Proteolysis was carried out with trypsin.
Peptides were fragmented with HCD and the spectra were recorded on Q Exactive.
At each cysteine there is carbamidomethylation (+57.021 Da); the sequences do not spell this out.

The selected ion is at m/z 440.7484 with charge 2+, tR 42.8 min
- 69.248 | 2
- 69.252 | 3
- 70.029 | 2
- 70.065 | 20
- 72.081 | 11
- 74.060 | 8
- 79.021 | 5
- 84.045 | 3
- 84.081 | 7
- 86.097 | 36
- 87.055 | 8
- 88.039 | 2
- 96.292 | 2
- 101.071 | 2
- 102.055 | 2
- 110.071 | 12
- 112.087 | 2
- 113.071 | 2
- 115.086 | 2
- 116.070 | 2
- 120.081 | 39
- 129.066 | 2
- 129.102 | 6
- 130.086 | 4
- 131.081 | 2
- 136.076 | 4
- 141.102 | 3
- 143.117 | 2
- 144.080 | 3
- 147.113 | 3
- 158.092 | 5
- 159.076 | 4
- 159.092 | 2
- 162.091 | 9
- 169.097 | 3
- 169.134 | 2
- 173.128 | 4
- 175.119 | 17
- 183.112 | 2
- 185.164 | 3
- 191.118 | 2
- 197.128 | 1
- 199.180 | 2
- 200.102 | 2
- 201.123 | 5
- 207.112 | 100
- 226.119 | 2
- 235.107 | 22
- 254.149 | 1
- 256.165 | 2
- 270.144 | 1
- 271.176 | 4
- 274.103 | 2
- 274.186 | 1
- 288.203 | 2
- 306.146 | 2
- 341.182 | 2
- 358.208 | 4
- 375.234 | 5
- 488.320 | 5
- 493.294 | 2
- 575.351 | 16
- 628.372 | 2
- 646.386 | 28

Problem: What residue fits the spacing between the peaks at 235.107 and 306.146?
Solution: The two peaks differ by 71.039; this matches alanine (A), residue mass 71.037.

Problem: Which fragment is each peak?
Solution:
175.12	y1 +R
288.20	y2 +L
375.23	y3 +S
488.32	y4 +L
575.35	y5 +S
646.39	y6 +A
235.11	b2 +SF
306.15	b3 +A
158.09	y1-NH3
271.18	y2-NH3
358.21	y3-NH3
628.37	y6-H2O
207.11	a2
131.08	AS-CO internal
159.08	AS internal
173.13	SL-CO internal
183.11	SL-H2O internal
201.12	SL internal
86.10	immonium L/I
112.09	immonium R-NH3
120.08	immonium F

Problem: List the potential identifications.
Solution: SFASLSLR
Estimated confidence: very high